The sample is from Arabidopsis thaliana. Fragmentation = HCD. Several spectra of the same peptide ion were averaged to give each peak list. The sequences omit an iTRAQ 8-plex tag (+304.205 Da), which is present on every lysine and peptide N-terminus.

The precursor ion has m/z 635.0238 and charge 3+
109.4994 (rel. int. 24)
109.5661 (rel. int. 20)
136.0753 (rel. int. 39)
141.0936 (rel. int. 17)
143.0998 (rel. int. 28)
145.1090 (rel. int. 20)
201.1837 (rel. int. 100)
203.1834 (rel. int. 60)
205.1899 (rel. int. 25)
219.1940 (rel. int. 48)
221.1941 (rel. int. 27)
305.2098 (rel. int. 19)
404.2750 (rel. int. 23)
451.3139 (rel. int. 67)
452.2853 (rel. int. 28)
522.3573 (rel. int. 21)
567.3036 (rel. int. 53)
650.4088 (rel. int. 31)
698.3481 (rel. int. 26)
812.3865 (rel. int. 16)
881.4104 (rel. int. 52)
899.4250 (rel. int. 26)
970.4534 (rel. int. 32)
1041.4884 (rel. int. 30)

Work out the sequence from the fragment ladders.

For precursor m/z 635.0238 and charge 3+: neutral mass 1902.050 Da.

y ions in order from the C-terminus, measured from water plus a proton (19.018):
y1 451.3139: +432.2961 = K(+304.21)
y2 522.3573: +71.0434 = A
y ion 650.4088: +128.0515 = a gap, perhaps Q, or A + G
From: last y ion; to: whole peptide (MH+); difference: 1252.65 = an unresolved gap

The b series goes from the N-terminus, and its starting value is a proton (1.007):
b1 452.2853: +451.2780 = F with the terminal +304.21
b2 567.3036: +115.0183 = D
b3 698.3481: +131.0445 = M
b ion 812.3865: +114.0384 = a gap consistent with N, or G + G
b ion 899.4250: +87.0385 = S
b ion 970.4534: +71.0284 = A
b ion 1041.4884: +71.0350 = A

b 1041.4884 plus y 650.4088 differs from the neutral mass plus two protons by 212.17 = a gap, perhaps L/I + V

Together the steps give FDM<gap 114.0384>SAA<gap 212.17><gap 128.0515>AK, with each open stretch written as its mass.

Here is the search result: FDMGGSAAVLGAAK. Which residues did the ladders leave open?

114.0384 Da is GG, whose residues add up to 114.043.
212.17 Da is VL, whose residues add up to 212.152.
128.0515 Da is GA, whose residues add up to 128.059.
Total: 1902.049 Da calculated, 1902.050 Da from the precursor.

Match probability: 99%
Assigned peaks: {"305.2098": "whole tag", "451.3139": "y1", "452.2853": "b1", "522.3573": "y2", "567.3036": "b2", "650.4088": "y4", "698.3481": "b3", "812.3865": "b5", "881.4104": "b6-H2O", "899.4250": "b6", "970.4534": "b7", "1041.4884": "b8"}